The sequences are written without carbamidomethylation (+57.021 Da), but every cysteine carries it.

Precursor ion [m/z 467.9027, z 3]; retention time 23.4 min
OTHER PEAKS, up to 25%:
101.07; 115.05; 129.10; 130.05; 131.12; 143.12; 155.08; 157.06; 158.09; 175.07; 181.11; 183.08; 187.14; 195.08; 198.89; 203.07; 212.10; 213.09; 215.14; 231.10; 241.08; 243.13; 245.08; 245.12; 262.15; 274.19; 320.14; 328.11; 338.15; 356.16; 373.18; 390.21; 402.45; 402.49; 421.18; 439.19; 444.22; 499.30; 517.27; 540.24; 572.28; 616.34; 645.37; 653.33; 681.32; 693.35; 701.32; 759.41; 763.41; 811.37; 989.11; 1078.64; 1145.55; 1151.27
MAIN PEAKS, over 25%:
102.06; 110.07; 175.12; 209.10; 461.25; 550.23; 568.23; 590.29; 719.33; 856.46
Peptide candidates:
#1 SDETIPNKNEVR - 99%
Molecular formula: C57H96N18O23
Mass error: -2.4 ppm
Share of listed intensity explained: 25%
Bond coverage: 7 of 11
Measured neutral mass: 1400.686 Da
Order taken from the database: S1-D2, E3-I5, N9-E10
Fragment matches: 175.12 -> y1, 274.19 -> y2, 517.27 -> y4, 645.37 -> y5, 759.41 -> y6, 856.46 -> y7, 203.07 -> b2, 158.09 -> y1-NH3, 175.07 -> a2, 102.06 -> Imm-E
Probably mixed in: HAETELEEAQSR, charge 3, m/z 467.22; its peaks: 209.10 -> b2, 262.15 -> y2, 338.15 -> b3, 390.21 -> y3, 439.19 -> b4, 461.25 -> y4, 568.23 -> b5, 590.29 -> y5, 681.32 -> b6, 719.33 -> y6

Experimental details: The sample was obtained from Schistosoma mansoni. Dissected worm fragments were sonicated, denatured with RapiGest, reduced, alkylated and trypsin-digested; 700 ng of peptides per run were separated over a 90 min gradient on a Q Exactive HF in positive mode with Top16 DDA. Proteins were subjected to digestion with trypsin. Acquired on Q Exactive HF.